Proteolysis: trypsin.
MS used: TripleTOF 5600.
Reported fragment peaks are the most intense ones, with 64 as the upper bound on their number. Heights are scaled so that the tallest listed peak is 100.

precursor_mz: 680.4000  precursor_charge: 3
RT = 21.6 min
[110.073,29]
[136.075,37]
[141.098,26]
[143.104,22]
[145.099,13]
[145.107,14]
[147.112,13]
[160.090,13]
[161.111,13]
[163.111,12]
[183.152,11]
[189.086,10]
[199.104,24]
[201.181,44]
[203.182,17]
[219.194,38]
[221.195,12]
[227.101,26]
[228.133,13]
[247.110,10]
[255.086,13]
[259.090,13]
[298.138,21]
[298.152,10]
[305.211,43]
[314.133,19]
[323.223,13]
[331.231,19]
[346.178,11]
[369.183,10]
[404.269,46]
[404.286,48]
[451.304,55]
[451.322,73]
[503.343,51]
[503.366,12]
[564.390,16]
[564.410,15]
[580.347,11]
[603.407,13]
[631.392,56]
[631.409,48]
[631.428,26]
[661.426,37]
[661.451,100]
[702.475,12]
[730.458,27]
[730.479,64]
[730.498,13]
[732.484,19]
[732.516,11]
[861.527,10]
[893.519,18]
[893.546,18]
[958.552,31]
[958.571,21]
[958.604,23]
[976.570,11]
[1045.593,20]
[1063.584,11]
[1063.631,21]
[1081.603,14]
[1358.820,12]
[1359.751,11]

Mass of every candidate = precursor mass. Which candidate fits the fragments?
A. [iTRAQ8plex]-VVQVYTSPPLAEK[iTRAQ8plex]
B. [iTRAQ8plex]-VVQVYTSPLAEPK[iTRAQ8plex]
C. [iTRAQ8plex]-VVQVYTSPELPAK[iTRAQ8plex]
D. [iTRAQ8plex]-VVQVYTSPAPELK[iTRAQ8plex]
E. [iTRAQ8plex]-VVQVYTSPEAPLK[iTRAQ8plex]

It is E, [iTRAQ8plex]-VVQVYTSPEAPLK[iTRAQ8plex]. Totals of matched b and y ions: 9 for A, 9 for B, 10 for C, 10 for D and 13 for E.

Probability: 99%
Fragment ions: y3 at 661.451 | y1 at 451.322 | b4 at 730.479 | b2 at 503.343 | b3 at 631.409 | b1 at 404.286 | cleaved tag at 305.211 | imm Y at 136.075 | int(PEA) at 298.138 | y6 at 958.571 | y3++ at 331.231 | int(SPE) at 314.133 | y4 at 732.484 | b5 at 893.546 | y2 at 564.410 | b7 at 1081.603 | a3 at 603.407 | b6-H2O at 976.570 | y5 at 861.527